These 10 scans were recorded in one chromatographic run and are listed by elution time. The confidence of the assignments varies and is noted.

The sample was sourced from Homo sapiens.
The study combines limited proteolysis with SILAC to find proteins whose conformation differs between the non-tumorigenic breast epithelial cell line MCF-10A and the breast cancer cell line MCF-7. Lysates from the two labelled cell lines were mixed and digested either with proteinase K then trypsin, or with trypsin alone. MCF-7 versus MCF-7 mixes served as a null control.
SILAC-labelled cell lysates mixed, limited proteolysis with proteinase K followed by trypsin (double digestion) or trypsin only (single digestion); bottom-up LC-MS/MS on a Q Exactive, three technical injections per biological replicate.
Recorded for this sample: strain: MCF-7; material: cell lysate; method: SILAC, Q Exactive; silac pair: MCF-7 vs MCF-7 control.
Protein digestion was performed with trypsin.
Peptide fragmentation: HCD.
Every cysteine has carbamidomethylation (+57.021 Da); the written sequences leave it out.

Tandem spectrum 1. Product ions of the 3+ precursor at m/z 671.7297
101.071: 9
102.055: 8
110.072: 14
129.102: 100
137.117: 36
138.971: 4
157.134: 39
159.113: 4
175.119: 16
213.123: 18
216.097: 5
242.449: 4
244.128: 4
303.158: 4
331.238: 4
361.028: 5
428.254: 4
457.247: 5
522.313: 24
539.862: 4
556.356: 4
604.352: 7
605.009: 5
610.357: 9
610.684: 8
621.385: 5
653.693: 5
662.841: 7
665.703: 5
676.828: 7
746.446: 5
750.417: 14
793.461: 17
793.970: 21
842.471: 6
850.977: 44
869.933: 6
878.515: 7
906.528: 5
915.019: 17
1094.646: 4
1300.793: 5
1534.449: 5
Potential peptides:
#1 AIKN[Deamidated]GKGLHSKKEVPIHR | highly likely, 90%
Assigned peaks:
101.071: 9 unknown
102.055: 8 immonium E
110.072: 14 immonium H
129.102: 100 unknown
137.117: 36 unknown
138.971: 4 unknown
157.134: 39 a2
159.113: 4 unknown
175.119: 16 y1
213.123: 18 unknown
216.097: 5 unknown
242.449: 4 unknown
244.128: 4 int KN[Deamidated]
303.158: 4 unknown
331.238: 4 unknown
361.028: 5 unknown
428.254: 4 b4
457.247: 5 unknown
522.313: 24 y4
539.862: 4 unknown
556.356: 4 unknown
604.352: 7 y5-NH3
605.009: 5 unknown
610.357: 9 unknown
610.684: 8 unknown
621.385: 5 y5
653.693: 5 unknown
662.841: 7 unknown
665.703: 5 unknown
676.828: 7 unknown
746.446: 5 b14²⁺
750.417: 14 y6
793.461: 17 y14²⁺
793.970: 21 y14²⁺ M+1
842.471: 6 y15-NH3²⁺
850.977: 44 y15²⁺
869.933: 6 unknown
878.515: 7 y7
906.528: 5 y16-NH3²⁺
915.019: 17 y16²⁺
1094.646: 4 unknown
1300.793: 5 unknown
1534.449: 5 unknown

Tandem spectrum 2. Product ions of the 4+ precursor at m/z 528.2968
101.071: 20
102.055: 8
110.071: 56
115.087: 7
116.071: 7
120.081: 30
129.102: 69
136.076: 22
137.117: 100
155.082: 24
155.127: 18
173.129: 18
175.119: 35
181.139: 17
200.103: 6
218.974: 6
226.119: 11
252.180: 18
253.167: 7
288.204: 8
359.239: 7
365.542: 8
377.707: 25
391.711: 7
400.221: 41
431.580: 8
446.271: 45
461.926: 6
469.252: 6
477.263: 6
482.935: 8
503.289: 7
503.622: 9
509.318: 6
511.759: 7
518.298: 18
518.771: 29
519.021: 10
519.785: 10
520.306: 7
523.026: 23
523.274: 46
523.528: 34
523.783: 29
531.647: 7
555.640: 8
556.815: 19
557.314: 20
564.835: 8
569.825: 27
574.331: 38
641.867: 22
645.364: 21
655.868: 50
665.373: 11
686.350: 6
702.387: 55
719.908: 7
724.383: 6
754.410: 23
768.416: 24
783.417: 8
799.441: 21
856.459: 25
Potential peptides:
#1 LRATGGNRTKTPGPGAQSALR via the M+1 peak | highly likely, 90%
Assigned peaks:
101.071: 20 immonium Q
102.055: 8 unknown
110.071: 56 unknown
115.087: 7 unknown
116.071: 7 unknown
120.081: 30 unknown
129.102: 69 unknown
136.076: 22 unknown
137.117: 100 unknown
155.082: 24 int PG
155.127: 18 unknown
173.129: 18 unknown
175.119: 35 y1
181.139: 17 unknown
200.103: 6 int AQ
218.974: 6 unknown
226.119: 11 int PGA
252.180: 18 b2-H2O
253.167: 7 b2-NH3
288.204: 8 y2
359.239: 7 y3
365.542: 8 unknown
377.707: 25 unknown
391.711: 7 y8-NH3²⁺
400.221: 41 y8²⁺
431.580: 8 unknown
446.271: 45 y4
461.926: 6 unknown
469.252: 6 unknown
477.263: 6 y10²⁺
482.935: 8 unknown
503.289: 7 unknown
503.622: 9 unknown
509.318: 6 unknown
511.759: 7 unknown
518.298: 18 unknown
518.771: 29 y11-H2O²⁺
519.021: 10 unknown
519.785: 10 b10-NH3²⁺
520.306: 7 unknown
523.026: 23 unknown
523.274: 46 unknown
523.528: 34 unknown
523.783: 29 precursor-NH3⁴⁺
531.647: 7 unknown
555.640: 8 unknown
556.815: 19 unknown
557.314: 20 unknown
564.835: 8 unknown
569.825: 27 b11-H2O²⁺
574.331: 38 y5
641.867: 22 unknown
645.364: 21 y6
655.868: 50 b13²⁺
665.373: 11 unknown
686.350: 6 unknown
702.387: 55 y7
719.908: 7 unknown
724.383: 6 b15-NH3²⁺
754.410: 23 unknown
768.416: 24 b16²⁺
783.417: 8 unknown
799.441: 21 y8
856.459: 25 y9

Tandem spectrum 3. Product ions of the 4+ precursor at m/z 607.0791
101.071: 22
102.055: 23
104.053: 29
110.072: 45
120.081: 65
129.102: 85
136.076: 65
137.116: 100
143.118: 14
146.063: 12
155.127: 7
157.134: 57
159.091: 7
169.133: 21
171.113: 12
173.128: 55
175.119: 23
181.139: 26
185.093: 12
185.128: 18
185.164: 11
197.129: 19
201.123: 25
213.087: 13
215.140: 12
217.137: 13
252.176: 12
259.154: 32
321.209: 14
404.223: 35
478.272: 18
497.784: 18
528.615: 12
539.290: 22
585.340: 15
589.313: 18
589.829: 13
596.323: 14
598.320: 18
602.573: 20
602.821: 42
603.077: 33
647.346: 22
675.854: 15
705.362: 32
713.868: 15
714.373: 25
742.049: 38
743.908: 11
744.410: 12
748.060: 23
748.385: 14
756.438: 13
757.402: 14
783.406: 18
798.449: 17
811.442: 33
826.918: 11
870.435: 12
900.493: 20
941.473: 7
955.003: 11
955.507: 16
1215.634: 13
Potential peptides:
#1 ALSRQLSSGVSEIRHTADRWR | highly likely, 90%
Assigned peaks:
101.071: 22 immonium Q
102.055: 23 immonium E
104.053: 29 unknown
110.072: 45 immonium H
120.081: 65 unknown
129.102: 85 unknown
136.076: 65 unknown
137.116: 100 unknown
143.118: 14 unknown
146.063: 12 unknown
155.127: 7 unknown
157.134: 57 a2
159.091: 7 immonium W
169.133: 21 unknown
171.113: 12 unknown
173.128: 55 unknown
175.119: 23 y1
181.139: 26 unknown
185.093: 12 unknown
185.128: 18 b2
185.164: 11 unknown
197.129: 19 unknown
201.123: 25 unknown
213.087: 13 unknown
215.140: 12 unknown
217.137: 13 unknown
252.176: 12 unknown
259.154: 32 y3²⁺
321.209: 14 unknown
404.223: 35 y9³⁺
478.272: 18 unknown
497.784: 18 unknown
528.615: 12 unknown
539.290: 22 b5-NH3
585.340: 15 unknown
589.313: 18 unknown
589.829: 13 unknown
596.323: 14 unknown
598.320: 18 unknown
602.573: 20 precursor-H2O⁴⁺
602.821: 42 precursor-NH3⁴⁺
603.077: 33 precursor-NH3⁴⁺ M+1
647.346: 22 unknown
675.854: 15 unknown
705.362: 32 y11-NH3²⁺
713.868: 15 y11²⁺
714.373: 25 y11²⁺ M+1
742.049: 38 unknown
743.908: 11 unknown
744.410: 12 unknown
748.060: 23 unknown
748.385: 14 unknown
756.438: 13 b7
757.402: 14 unknown
783.406: 18 y13-NH3²⁺
798.449: 17 unknown
811.442: 33 b15²⁺
826.918: 11 y14-NH3²⁺
870.435: 12 y15-NH3²⁺
900.493: 20 b9
941.473: 7 y7
955.003: 11 b18²⁺
955.507: 16 b18²⁺ M+1
1215.634: 13 b12

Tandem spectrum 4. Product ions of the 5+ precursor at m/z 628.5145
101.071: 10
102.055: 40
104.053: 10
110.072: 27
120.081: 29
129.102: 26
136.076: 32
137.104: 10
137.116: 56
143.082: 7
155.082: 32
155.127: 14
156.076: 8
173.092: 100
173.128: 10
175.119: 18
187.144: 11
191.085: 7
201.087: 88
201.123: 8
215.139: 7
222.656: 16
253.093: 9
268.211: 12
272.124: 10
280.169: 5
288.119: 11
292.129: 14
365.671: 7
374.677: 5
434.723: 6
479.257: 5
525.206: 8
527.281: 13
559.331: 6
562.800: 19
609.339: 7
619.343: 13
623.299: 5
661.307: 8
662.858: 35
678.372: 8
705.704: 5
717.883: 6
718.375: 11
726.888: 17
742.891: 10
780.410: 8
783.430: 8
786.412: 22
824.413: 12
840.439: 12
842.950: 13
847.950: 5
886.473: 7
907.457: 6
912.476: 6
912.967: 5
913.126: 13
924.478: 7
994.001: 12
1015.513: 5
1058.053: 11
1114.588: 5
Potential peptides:
#1 AEAESMYQIKYEELQSLAGKHGDDLRR via the M+1 peak | highly likely, 90%
Assigned peaks:
101.071: 10 immonium Q
102.055: 40 immonium E
104.053: 10 immonium M
110.072: 27 immonium H
120.081: 29 unknown
129.102: 26 unknown
136.076: 32 immonium Y
137.104: 10 unknown
137.116: 56 unknown
143.082: 7 unknown
155.082: 32 unknown
155.127: 14 unknown
156.076: 8 unknown
173.092: 100 a2
173.128: 10 int SL-CO
175.119: 18 y1
187.144: 11 unknown
191.085: 7 unknown
201.087: 88 b2
201.123: 8 int SL
215.139: 7 unknown
222.656: 16 y3²⁺
253.093: 9 unknown
268.211: 12 unknown
272.124: 10 b3
280.169: 5 y4²⁺
288.119: 11 int AES
292.129: 14 int YQ
365.671: 7 unknown
374.677: 5 unknown
434.723: 6 y7²⁺
479.257: 5 unknown
525.206: 8 unknown
527.281: 13 y9²⁺
559.331: 6 y4
562.800: 19 y10²⁺
609.339: 7 unknown
619.343: 13 y11²⁺
623.299: 5 unknown
661.307: 8 unknown
662.858: 35 y12²⁺
678.372: 8 unknown
705.704: 5 y18³⁺
717.883: 6 y13-H2O²⁺
718.375: 11 y13-NH3²⁺
726.888: 17 y13²⁺
742.891: 10 unknown
780.410: 8 unknown
783.430: 8 y14²⁺
786.412: 22 unknown
824.413: 12 unknown
840.439: 12 y21³⁺
842.950: 13 unknown
847.950: 5 y15²⁺
886.473: 7 unknown
907.457: 6 unknown
912.476: 6 y16²⁺
912.967: 5 unknown
913.126: 13 y23³⁺
924.478: 7 unknown
994.001: 12 y17²⁺
1015.513: 5 unknown
1058.053: 11 y18²⁺
1114.588: 5 y19²⁺

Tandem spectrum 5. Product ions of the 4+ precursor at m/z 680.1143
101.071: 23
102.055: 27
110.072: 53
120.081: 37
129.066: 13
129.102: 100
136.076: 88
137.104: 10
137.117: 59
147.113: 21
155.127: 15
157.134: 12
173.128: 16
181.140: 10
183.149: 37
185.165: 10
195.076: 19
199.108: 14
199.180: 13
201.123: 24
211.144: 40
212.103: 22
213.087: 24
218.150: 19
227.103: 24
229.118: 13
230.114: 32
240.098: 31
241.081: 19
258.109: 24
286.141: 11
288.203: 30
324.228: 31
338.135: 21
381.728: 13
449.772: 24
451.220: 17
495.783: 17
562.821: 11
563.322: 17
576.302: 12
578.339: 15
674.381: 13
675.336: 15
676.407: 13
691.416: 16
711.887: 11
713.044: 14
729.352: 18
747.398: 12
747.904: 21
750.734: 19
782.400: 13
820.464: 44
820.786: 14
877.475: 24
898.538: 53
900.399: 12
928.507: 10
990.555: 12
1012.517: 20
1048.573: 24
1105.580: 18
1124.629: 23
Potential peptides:
#1 QEPLLIGSTKSNMGHPEPASGLAALAK | highly likely, 90%
Assigned peaks:
101.071: 23 a1
102.055: 27 immonium E
110.072: 53 immonium H
120.081: 37 unknown
129.066: 13 unknown
129.102: 100 y1-H2O
136.076: 88 unknown
137.104: 10 unknown
137.117: 59 unknown
147.113: 21 y1
155.127: 15 unknown
157.134: 12 unknown
173.128: 16 unknown
181.140: 10 unknown
183.149: 37 unknown
185.165: 10 unknown
195.076: 19 unknown
199.108: 14 unknown
199.180: 13 unknown
201.123: 24 y2-NH3
211.144: 40 unknown
212.103: 22 unknown
213.087: 24 unknown
218.150: 19 y2
227.103: 24 unknown
229.118: 13 unknown
230.114: 32 a2
240.098: 31 b2-H2O
241.081: 19 b2-NH3
258.109: 24 b2
286.141: 11 unknown
288.203: 30 unknown
324.228: 31 int PLL
338.135: 21 b3-NH3
381.728: 13 unknown
449.772: 24 y10²⁺
451.220: 17 b4-NH3
495.783: 17 unknown
562.821: 11 y12²⁺
563.322: 17 b5-H2O
576.302: 12 unknown
578.339: 15 unknown
674.381: 13 unknown
675.336: 15 y21³⁺
676.407: 13 b6-H2O
691.416: 16 unknown
711.887: 11 unknown
713.044: 14 y22³⁺
729.352: 18 unknown
747.398: 12 unknown
747.904: 21 unknown
750.734: 19 y23³⁺
782.400: 13 y16²⁺
820.464: 44 b8-H2O
820.786: 14 y25³⁺
877.475: 24 unknown
898.538: 53 y10
900.399: 12 unknown
928.507: 10 unknown
990.555: 12 unknown
1012.517: 20 y21²⁺
1048.573: 24 unknown
1105.580: 18 unknown
1124.629: 23 y12

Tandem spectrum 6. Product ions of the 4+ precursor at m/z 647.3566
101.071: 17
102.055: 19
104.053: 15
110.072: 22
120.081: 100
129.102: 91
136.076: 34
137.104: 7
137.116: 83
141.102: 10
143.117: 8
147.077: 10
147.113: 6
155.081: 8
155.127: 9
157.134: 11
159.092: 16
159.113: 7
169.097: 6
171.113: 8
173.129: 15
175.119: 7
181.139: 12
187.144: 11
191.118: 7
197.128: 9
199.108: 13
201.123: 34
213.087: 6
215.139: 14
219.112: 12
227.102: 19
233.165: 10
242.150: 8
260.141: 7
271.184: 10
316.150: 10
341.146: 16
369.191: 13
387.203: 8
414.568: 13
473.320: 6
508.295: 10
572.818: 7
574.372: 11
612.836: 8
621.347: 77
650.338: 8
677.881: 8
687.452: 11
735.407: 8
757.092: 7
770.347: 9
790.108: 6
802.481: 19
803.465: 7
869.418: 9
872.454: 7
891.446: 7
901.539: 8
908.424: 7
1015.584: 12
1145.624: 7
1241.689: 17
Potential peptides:
#1 MKTILSNQTVDIPENVDITLKGR via the M+1 peak | highly likely, 85%
Assigned peaks:
101.071: 17 immonium Q
102.055: 19 immonium E
104.053: 15 immonium M
110.072: 22 unknown
120.081: 100 unknown
129.102: 91 unknown
136.076: 34 unknown
137.104: 7 unknown
137.116: 83 unknown
141.102: 10 unknown
143.117: 8 unknown
147.077: 10 unknown
147.113: 6 unknown
155.081: 8 unknown
155.127: 9 unknown
157.134: 11 unknown
159.092: 16 unknown
159.113: 7 unknown
169.097: 6 unknown
171.113: 8 unknown
173.129: 15 unknown
175.119: 7 y1
181.139: 12 unknown
187.144: 11 unknown
191.118: 7 unknown
197.128: 9 unknown
199.108: 13 unknown
201.123: 34 unknown
213.087: 6 unknown
215.139: 14 unknown
219.112: 12 unknown
227.102: 19 unknown
233.165: 10 unknown
242.150: 8 unknown
260.141: 7 b2
271.184: 10 unknown
316.150: 10 int TVD
341.146: 16 int PEN
369.191: 13 unknown
387.203: 8 unknown
414.568: 13 y11³⁺
473.320: 6 y4
508.295: 10 y9²⁺
572.818: 7 y10²⁺
574.372: 11 y5
612.836: 8 y11-NH3²⁺
621.347: 77 y11²⁺
650.338: 8 unknown
677.881: 8 y12²⁺
687.452: 11 y6
735.407: 8 y13²⁺
757.092: 7 unknown
770.347: 9 unknown
790.108: 6 unknown
802.481: 19 y7
803.465: 7 unknown
869.418: 9 unknown
872.454: 7 unknown
891.446: 7 unknown
901.539: 8 y8
908.424: 7 unknown
1015.584: 12 y9
1145.624: 7 unknown
1241.689: 17 y11

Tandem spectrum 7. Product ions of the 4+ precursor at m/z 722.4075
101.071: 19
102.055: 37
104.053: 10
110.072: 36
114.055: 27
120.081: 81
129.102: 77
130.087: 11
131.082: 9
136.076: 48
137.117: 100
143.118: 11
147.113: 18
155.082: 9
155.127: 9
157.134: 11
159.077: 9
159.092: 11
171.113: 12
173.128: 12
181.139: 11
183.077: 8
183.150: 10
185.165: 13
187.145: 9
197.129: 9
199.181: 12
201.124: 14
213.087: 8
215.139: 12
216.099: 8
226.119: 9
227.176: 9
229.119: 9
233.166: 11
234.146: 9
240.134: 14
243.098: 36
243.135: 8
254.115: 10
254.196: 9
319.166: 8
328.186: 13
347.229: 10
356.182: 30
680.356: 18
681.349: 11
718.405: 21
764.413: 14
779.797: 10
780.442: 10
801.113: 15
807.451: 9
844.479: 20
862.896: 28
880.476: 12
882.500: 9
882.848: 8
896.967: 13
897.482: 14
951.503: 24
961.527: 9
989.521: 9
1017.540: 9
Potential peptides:
#1 [Acetyl]-AELIQKKLQGEVEKYQQLQKDLSK | highly likely, 90%
Assigned peaks:
101.071: 19 immonium Q
102.055: 37 immonium E
104.053: 10 unknown
110.072: 36 unknown
114.055: 27 b1
120.081: 81 unknown
129.102: 77 y1-H2O
130.087: 11 y1-NH3
131.082: 9 unknown
136.076: 48 immonium Y
137.117: 100 unknown
143.118: 11 unknown
147.113: 18 y1
155.082: 9 unknown
155.127: 9 unknown
157.134: 11 unknown
159.077: 9 unknown
159.092: 11 unknown
171.113: 12 unknown
173.128: 12 unknown
181.139: 11 unknown
183.077: 8 unknown
183.150: 10 unknown
185.165: 13 unknown
187.145: 9 unknown
197.129: 9 unknown
199.181: 12 unknown
201.124: 14 unknown
213.087: 8 unknown
215.139: 12 unknown
216.099: 8 unknown
226.119: 9 unknown
227.176: 9 unknown
229.119: 9 unknown
233.166: 11 unknown
234.146: 9 y2
240.134: 14 unknown
243.098: 36 b2
243.135: 8 unknown
254.115: 10 unknown
254.196: 9 unknown
319.166: 8 unknown
328.186: 13 a3
347.229: 10 y3
356.182: 30 b3
680.356: 18 unknown
681.349: 11 unknown
718.405: 21 y6
764.413: 14 unknown
779.797: 10 unknown
780.442: 10 unknown
801.113: 15 unknown
807.451: 9 unknown
844.479: 20 y21³⁺
862.896: 28 unknown
880.476: 12 unknown
882.500: 9 unknown
882.848: 8 unknown
896.967: 13 y15²⁺
897.482: 14 unknown
951.503: 24 unknown
961.527: 9 unknown
989.521: 9 unknown
1017.540: 9 y17²⁺

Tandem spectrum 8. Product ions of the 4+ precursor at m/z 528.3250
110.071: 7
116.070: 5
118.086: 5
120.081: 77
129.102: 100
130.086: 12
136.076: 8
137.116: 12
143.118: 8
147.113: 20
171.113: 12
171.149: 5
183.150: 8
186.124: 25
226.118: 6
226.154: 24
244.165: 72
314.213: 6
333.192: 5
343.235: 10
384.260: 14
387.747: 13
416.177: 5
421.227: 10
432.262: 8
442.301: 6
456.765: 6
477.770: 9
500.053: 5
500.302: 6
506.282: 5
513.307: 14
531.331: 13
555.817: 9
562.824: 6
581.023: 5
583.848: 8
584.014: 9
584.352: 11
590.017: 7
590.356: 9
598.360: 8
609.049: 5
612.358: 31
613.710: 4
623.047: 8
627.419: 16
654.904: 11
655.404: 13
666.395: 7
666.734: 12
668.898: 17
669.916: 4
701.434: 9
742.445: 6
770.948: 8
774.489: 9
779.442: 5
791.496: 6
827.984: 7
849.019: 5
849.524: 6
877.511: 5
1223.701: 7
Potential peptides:
#1 IGDKDVGRIVIGLFGKVVPK | almost certain, 99%
Assigned peaks:
110.071: 7 unknown
116.070: 5 unknown
118.086: 5 unknown
120.081: 77 immonium F
129.102: 100 y1-H2O
130.086: 12 y1-NH3
136.076: 8 unknown
137.116: 12 unknown
143.118: 8 a2
147.113: 20 y1
171.113: 12 b2
171.149: 5 unknown
183.150: 8 unknown
186.124: 25 int GK
226.118: 6 unknown
226.154: 24 y2-H2O
244.165: 72 y2
314.213: 6 y6²⁺
333.192: 5 int FGK
343.235: 10 y3
384.260: 14 int GKVV
387.747: 13 y7²⁺
416.177: 5 int GDKD
421.227: 10 b8²⁺
432.262: 8 int FGKV
442.301: 6 y4
456.765: 6 unknown
477.770: 9 b9²⁺
500.053: 5 y19⁴⁺
500.302: 6 y19⁴⁺ M+1
506.282: 5 unknown
513.307: 14 unknown
531.331: 13 unknown
555.817: 9 unknown
562.824: 6 unknown
581.023: 5 unknown
583.848: 8 b11²⁺
584.014: 9 unknown
584.352: 11 b11²⁺ M+1
590.017: 7 b17³⁺
590.356: 9 b17³⁺ M+1
598.360: 8 unknown
609.049: 5 y17³⁺
612.358: 31 b12²⁺
613.710: 4 unknown
623.047: 8 b18³⁺
627.419: 16 y6
654.904: 11 unknown
655.404: 13 b19³⁺
666.395: 7 y19³⁺
666.734: 12 y19³⁺ M+1
668.898: 17 b13²⁺
669.916: 4 unknown
701.434: 9 unknown
742.445: 6 b14²⁺
770.948: 8 b15²⁺
774.489: 9 y7
779.442: 5 unknown
791.496: 6 unknown
827.984: 7 unknown
849.019: 5 y16²⁺
849.524: 6 y16²⁺ M+1
877.511: 5 unknown
1223.701: 7 b12

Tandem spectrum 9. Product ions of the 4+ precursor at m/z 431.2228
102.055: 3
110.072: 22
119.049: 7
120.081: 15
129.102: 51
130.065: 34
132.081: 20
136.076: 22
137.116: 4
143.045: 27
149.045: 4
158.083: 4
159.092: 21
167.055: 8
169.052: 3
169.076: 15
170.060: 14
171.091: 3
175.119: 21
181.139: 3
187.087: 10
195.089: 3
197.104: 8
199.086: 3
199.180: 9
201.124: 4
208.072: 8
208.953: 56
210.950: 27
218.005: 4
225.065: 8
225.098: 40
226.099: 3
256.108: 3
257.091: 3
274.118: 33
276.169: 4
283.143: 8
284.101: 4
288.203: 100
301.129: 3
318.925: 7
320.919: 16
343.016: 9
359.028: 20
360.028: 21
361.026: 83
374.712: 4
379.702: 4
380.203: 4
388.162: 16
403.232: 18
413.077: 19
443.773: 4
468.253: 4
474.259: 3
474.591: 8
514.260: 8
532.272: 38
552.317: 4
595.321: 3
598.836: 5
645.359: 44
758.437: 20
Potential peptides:
#1 DWSHYFKIIEDLR | almost certain, 99%
Assigned peaks:
102.055: 3 immonium E
110.072: 22 immonium H
119.049: 7 unknown
120.081: 15 immonium F
129.102: 51 unknown
130.065: 34 unknown
132.081: 20 unknown
136.076: 22 immonium Y
137.116: 4 unknown
143.045: 27 unknown
149.045: 4 unknown
158.083: 4 unknown
159.092: 21 immonium W
167.055: 8 unknown
169.052: 3 unknown
169.076: 15 unknown
170.060: 14 unknown
171.091: 3 unknown
175.119: 21 y1
181.139: 3 unknown
187.087: 10 unknown
195.089: 3 unknown
197.104: 8 unknown
199.086: 3 unknown
199.180: 9 unknown
201.124: 4 unknown
208.072: 8 unknown
208.953: 56 unknown
210.950: 27 unknown
218.005: 4 unknown
225.065: 8 unknown
225.098: 40 unknown
226.099: 3 unknown
256.108: 3 unknown
257.091: 3 unknown
274.118: 33 a2
276.169: 4 unknown
283.143: 8 unknown
284.101: 4 b2-H2O
288.203: 100 y2
301.129: 3 unknown
318.925: 7 unknown
320.919: 16 unknown
343.016: 9 unknown
359.028: 20 unknown
360.028: 21 unknown
361.026: 83 unknown
374.712: 4 unknown
379.702: 4 unknown
380.203: 4 unknown
388.162: 16 int SHY
403.232: 18 y3
413.077: 19 unknown
443.773: 4 y7²⁺
468.253: 4 unknown
474.259: 3 y11³⁺
474.591: 8 unknown
514.260: 8 y4-H2O
532.272: 38 y4
552.317: 4 int YFKI
595.321: 3 unknown
598.836: 5 y9²⁺
645.359: 44 y5
758.437: 20 y6

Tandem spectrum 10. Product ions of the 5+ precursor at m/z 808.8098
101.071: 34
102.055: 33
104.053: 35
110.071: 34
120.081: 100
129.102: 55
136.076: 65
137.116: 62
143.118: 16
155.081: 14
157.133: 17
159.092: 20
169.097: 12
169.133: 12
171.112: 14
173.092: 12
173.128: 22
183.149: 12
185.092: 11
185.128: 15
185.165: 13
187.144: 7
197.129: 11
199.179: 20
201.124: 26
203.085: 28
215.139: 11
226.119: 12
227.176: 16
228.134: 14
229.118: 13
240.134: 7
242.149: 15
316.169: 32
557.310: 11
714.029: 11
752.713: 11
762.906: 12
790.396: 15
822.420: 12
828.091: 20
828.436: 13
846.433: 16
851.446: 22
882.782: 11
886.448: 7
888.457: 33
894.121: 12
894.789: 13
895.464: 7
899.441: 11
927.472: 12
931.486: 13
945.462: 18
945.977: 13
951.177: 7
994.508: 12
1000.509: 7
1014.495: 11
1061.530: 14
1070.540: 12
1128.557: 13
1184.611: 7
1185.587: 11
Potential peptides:
#1 MALIQMGSVEEAVQALIDLHN[Deamidated]HDLGENHHLRVSFSK | less likely, 35%
#2 MALIQMGSVEEAVQALIDLHNHDLGEN[Deamidated]HHLRVSFSK | less likely, 35%
#3 MALIQMGSVEEAVQ[Deamidated]ALIDLHNHDLGENHHLRVSFSK | less likely, 10%
#4 MALIQMGSVEEAVQALIDLHNHDLGENHHLRVSFSK via the M+1 peak | less likely, 5%
Assigned peaks, assuming the first:
101.071: 34 immonium Q
102.055: 33 immonium E
104.053: 35 immonium M
110.071: 34 immonium H
120.081: 100 immonium F
129.102: 55 y1-H2O
136.076: 65 unknown
137.116: 62 unknown
143.118: 16 unknown
155.081: 14 unknown
157.133: 17 unknown
159.092: 20 unknown
169.097: 12 unknown
169.133: 12 unknown
171.112: 14 unknown
173.092: 12 unknown
173.128: 22 unknown
183.149: 12 unknown
185.092: 11 unknown
185.128: 15 unknown
185.165: 13 unknown
187.144: 7 unknown
197.129: 11 unknown
199.179: 20 unknown
201.124: 26 unknown
203.085: 28 b2
215.139: 11 unknown
226.119: 12 unknown
227.176: 16 unknown
228.134: 14 unknown
229.118: 13 unknown
240.134: 7 unknown
242.149: 15 unknown
316.169: 32 b3
557.310: 11 b5
714.029: 11 unknown
752.713: 11 y19³⁺
762.906: 12 unknown
790.396: 15 y20³⁺
822.420: 12 unknown
828.091: 20 y21³⁺
828.436: 13 unknown
846.433: 16 unknown
851.446: 22 unknown
882.782: 11 unknown
886.448: 7 unknown
888.457: 33 y15²⁺
894.121: 12 unknown
894.789: 13 unknown
895.464: 7 unknown
899.441: 11 unknown
927.472: 12 y24³⁺
931.486: 13 b9
945.462: 18 unknown
945.977: 13 y16²⁺
951.177: 7 y25³⁺
994.508: 12 unknown
1000.509: 7 unknown
1014.495: 11 y17²⁺
1061.530: 14 unknown
1070.540: 12 unknown
1128.557: 13 y19²⁺
1184.611: 7 unknown
1185.587: 11 unknown